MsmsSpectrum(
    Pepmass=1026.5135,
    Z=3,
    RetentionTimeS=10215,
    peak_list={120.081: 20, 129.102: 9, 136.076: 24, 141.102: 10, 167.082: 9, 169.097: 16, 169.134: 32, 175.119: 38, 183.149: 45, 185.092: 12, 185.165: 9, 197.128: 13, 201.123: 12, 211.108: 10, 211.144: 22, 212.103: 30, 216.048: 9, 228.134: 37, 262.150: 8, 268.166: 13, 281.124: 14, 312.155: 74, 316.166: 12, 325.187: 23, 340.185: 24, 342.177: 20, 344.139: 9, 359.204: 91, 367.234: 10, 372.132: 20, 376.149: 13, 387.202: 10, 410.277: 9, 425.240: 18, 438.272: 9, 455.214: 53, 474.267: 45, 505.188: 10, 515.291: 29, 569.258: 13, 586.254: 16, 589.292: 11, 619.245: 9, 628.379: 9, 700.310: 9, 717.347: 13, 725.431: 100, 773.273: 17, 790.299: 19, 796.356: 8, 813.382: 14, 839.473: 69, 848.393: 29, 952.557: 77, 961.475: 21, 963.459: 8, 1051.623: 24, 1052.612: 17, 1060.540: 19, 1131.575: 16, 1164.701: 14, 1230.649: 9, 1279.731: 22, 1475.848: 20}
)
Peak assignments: 175.119: y1 +R, 262.150: y2 +S, 359.204: y3 +P, 515.291: y5 +GV, 628.379: y6 +L, 725.431: y7 +P, 839.473: y8 +N, 952.557: y9 +L, 1051.623: y10 +V, 1164.701: y11 +L, 1279.731: y12 +D, 1475.848: y14 +PV, 228.134: b2 +IN, 325.187: b3 +P, 438.272: b4 +I, 813.382: b7 +EDM, 342.177: y3-NH3, 211.108: b2-NH3, 796.356: b7-NH3, 410.277: a4, 167.082: internal PS-H2O, 169.134: internal PV-CO, 183.149: internal PI-CO, 185.092: internal PS, 197.128: internal PV, 211.144: internal PI, 212.103: internal NP, 268.166: internal PLG, 312.155: internal PVD, 340.185: internal PIE, 367.234: internal PLGV, 376.149: internal PYD, 425.240: internal PVDL, 455.214: internal PIED, 586.254: internal PIEDM, 136.076: imm. Y
Proposed peptides:
  INPIEDMPYDENGNPVDLVLNPLGVPSR (confidence 99%)
Elemental formula: C135H213N35O45S
Mass error: +0.4 ppm
Share of listed intensity explained: 72%
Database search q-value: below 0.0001
Order not fixed by the main ion series: I1-N2, E5-M7, P8-N14, P15-V16, G24-V25

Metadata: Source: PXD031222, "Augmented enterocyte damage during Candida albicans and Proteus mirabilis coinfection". Species in the dataset: Candida albicans and Proteus mirabilis HI4320. Sample conditions: strain: HI4320; medium: KBM cell culture medium; treatment: none (unconditioned medium); time: 5 h. Proteins were digested with trypsin. Data acquired on Q Exactive HF.